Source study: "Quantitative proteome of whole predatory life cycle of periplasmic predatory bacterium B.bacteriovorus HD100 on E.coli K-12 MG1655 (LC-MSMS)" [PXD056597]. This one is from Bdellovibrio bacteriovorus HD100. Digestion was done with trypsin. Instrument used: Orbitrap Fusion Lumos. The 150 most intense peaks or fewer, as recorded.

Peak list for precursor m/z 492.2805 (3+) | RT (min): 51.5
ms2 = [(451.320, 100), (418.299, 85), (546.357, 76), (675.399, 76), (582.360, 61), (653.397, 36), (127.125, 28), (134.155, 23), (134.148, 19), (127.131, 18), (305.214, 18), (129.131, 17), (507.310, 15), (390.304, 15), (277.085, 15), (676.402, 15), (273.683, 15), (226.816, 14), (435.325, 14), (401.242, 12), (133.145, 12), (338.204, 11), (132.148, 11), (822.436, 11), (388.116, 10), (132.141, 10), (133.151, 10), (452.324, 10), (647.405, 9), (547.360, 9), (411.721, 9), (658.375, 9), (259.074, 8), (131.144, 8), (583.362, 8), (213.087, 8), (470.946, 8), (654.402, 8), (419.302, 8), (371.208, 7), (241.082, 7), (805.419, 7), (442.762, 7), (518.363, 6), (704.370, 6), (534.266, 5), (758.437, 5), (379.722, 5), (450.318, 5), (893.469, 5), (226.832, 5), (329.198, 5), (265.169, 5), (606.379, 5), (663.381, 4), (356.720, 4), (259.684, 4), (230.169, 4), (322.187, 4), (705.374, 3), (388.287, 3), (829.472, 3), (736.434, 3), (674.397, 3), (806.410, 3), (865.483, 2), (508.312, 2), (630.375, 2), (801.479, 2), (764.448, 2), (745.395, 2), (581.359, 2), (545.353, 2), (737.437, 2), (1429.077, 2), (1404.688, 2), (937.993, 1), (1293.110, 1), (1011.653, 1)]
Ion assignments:
451.320 → y1 +K[TMTpro]
582.360 → y2 +M
653.397 → y3 +A
418.299 → b1 +[TMTpro]-L
546.357 → b2 +Q
675.399 → b3 +E
822.436 → b4 +M[Oxidation]
893.469 → b5 +A
736.434 → y4-64
658.375 → b3-17
758.437 → b4-64
829.472 → b5-64
390.304 → a1
518.363 → a2
647.405 → a3
865.483 → a5
470.946 → precursor-64(3+)
259.074 → int. EM[Oxidation]-18
277.085 → int. EM[Oxidation]
305.214 → cleaved tag
127.125 → reporter
127.131 → reporter
129.131 → reporter
131.144 → reporter
132.141 → reporter
132.148 → reporter
133.145 → reporter
133.151 → reporter
134.148 → reporter
134.155 → reporter
419.302 → b1 isotope
452.324 → y1 isotope
547.360 → b2 isotope
583.362 → y2 isotope
654.402 → y3 isotope
676.402 → b3 isotope
737.437 → y4-64 isotope
Proposed peptide: [TMTpro]-LQEM[Oxidation]AMK[TMTpro]
How sure: 99%
Alternative assignments: none in contention
PTMs: a TMTpro tag on the N-terminus, oxidation on M4 and a TMTpro tag on K7
Calculated monoisotopic mass: 1473.8181 Da
Precursor error: +1.1 ppm
Bond coverage: 6 of 6
Source protein: Peptidyl-prolyl cis-trans isomerase (fkpA, Q6MK44)
Protein positions: 83-89
Neutral mass: 1473.820 Da